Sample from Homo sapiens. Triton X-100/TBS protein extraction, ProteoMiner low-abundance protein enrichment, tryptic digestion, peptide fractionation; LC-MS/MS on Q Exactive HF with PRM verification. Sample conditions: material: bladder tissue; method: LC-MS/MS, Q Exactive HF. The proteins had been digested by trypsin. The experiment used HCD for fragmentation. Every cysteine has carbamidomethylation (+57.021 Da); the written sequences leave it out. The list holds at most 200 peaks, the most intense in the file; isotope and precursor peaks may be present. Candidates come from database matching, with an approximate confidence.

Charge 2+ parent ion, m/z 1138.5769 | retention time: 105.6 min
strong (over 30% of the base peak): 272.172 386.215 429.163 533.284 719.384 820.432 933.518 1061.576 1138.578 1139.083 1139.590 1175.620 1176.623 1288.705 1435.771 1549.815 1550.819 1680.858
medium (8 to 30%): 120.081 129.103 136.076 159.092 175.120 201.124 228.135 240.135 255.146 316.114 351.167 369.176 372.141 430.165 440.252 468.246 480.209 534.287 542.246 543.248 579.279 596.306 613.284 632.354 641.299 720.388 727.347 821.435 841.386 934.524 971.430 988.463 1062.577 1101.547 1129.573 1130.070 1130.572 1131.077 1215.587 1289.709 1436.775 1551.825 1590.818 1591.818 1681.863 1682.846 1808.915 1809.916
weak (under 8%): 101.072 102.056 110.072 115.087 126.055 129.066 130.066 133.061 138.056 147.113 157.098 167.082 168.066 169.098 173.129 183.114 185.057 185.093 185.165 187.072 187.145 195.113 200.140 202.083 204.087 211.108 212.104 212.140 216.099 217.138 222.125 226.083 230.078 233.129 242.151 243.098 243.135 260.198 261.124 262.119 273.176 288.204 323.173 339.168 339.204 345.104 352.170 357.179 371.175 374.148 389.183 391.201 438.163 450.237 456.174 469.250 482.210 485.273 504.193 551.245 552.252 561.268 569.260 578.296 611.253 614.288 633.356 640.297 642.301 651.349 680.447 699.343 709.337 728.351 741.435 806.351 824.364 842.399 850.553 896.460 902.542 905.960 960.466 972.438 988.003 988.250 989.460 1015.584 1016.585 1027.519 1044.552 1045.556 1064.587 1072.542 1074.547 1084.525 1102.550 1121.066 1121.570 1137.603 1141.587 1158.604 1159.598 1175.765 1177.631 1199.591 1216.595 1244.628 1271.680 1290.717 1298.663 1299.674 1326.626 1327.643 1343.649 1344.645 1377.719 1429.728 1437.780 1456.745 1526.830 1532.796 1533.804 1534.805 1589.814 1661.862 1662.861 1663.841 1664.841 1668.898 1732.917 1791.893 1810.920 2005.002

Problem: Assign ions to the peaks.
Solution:
mz,ion
101.07,immonium Q
102.06,immonium E
120.08,immonium F
175.12,y1
200.14,int. VQ-CO
212.10,int. NP
212.14,a2
222.13,b2-H2O
228.14,int. VQ
240.14,b2
242.15,int. QL
255.15,y2-NH3
262.12,int. NF
272.17,y2
273.18,y2 isotope
339.17,int. EVQ-H2O
351.17,b3-H2O
352.17,b3-H2O isotope
357.18,int. EVQ
369.18,b3
374.15,int. QMN
386.22,y3
440.25,a4
450.24,b4-H2O
468.25,b4
469.25,b4 isotope
485.27,int. KEVQ
533.28,y4
534.29,y4 isotope
578.30,b5-H2O
579.28,b5-NH3
596.31,b5
632.35,y5
633.36,y5 isotope
709.34,b6-H2O
719.38,y6
720.39,y6 isotope
727.35,b6
728.35,b6 isotope
820.43,y7
821.44,y7 isotope
824.36,b7-NH3
841.39,b7
933.52,y8
934.52,y8 isotope
960.47,a8
971.43,b8-NH3
972.44,b8-NH3 isotope
988.46,b8
989.46,b8 isotope
1044.55,y9-NH3
1045.56,y9-NH3 isotope
1061.58,y9
1062.58,y9 isotope
1074.55,y18-NH3 2+
1084.53,b9-NH3
1101.55,b9
1102.55,b9 isotope
1129.57,prec-H2O 2+
1130.07,prec-NH3 2+
1130.57,prec-NH3 2+ isotope
1131.08,prec-NH3 2+ 2nd isotope
1138.58,prec 2+
1139.08,prec 2+ isotope
1139.59,prec 2+ 2nd isotope
1175.62,y10
1176.62,y10 isotope
1177.63,y10 2nd isotope
1215.59,b10
1216.60,b10 isotope
1271.68,y11-NH3
1288.71,y11
1289.71,y11 isotope
1290.72,y11 2nd isotope
1326.63,b11-NH3
1343.65,b11
1344.65,b11 isotope
1435.77,y12
1436.78,y12 isotope
1437.78,y12 2nd isotope
1532.80,y13-NH3
1533.80,y13-NH3 isotope
1534.81,y13-NH3 2nd isotope
1549.82,y13
1550.82,y13 isotope
1551.83,y13 2nd isotope
1663.84,y14-NH3
1664.84,y14-NH3 isotope
1680.86,y14
1681.86,y14 isotope
1791.89,y15-NH3
1808.92,y15
1809.92,y15 isotope
1810.92,y15 2nd isotope
2005.00,b17

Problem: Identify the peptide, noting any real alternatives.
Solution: [Gln->pyro-Glu]-QKEVQMNFLNQLTSVFNPR
Assignment confidence: 0.99

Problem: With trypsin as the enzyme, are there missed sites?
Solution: Yes: after K2 (1 in all).